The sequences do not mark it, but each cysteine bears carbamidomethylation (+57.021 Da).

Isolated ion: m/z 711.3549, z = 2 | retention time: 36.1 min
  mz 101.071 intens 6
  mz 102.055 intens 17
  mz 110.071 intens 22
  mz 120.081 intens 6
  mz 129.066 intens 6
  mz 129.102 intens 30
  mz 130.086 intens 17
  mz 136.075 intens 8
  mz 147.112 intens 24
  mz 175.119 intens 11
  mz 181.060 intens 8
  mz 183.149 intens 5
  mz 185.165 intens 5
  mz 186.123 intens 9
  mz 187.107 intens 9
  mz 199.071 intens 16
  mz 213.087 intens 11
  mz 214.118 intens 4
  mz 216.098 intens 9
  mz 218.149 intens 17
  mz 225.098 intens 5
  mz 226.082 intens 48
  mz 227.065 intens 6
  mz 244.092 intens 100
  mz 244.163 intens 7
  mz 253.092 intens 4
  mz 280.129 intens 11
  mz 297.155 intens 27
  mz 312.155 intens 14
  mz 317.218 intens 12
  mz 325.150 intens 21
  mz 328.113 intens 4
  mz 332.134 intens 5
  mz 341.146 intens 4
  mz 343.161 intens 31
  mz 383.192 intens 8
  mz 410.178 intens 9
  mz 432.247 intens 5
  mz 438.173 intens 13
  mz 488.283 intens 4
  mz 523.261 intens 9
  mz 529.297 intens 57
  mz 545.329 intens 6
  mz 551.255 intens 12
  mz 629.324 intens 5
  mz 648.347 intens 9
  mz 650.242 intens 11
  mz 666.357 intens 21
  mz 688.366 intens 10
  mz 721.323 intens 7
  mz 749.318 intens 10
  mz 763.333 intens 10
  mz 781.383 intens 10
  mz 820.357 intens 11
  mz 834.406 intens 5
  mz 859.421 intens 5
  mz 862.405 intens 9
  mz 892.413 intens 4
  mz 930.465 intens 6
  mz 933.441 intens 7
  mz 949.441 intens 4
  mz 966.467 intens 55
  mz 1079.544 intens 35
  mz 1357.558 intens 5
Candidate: ENVLGQDHPDVAK (confidence 0.99)
Formula: C60H96N18O22; Theoretical neutral mass: 1420.6947 Da; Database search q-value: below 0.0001
Annotated peaks:
101.071  imm. Q
102.055  a1
110.071  imm. H
129.102  y1-H2O
130.086  y1-NH3
147.112  y1
186.123  internal-NV-CO
213.087  internal-PD
214.118  internal-NV
216.098  a2
218.149  y2
225.098  internal-DH-CO
226.082  b2-H2O
227.065  b2-NH3
244.092  b2
253.092  internal-DH
312.155  internal-PDV
317.218  y3
325.150  b3-H2O
343.161  b3
383.192  internal-PDVA
432.247  y4
438.173  internal-GQDH
529.297  y5
648.347  y6-H2O
666.357  y6
781.383  y7
892.413  y8-NH3
949.441  y9-NH3
966.467  y9
1079.544  y10

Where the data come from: The sample was sourced from Schistosoma mansoni. Enzyme: trypsin.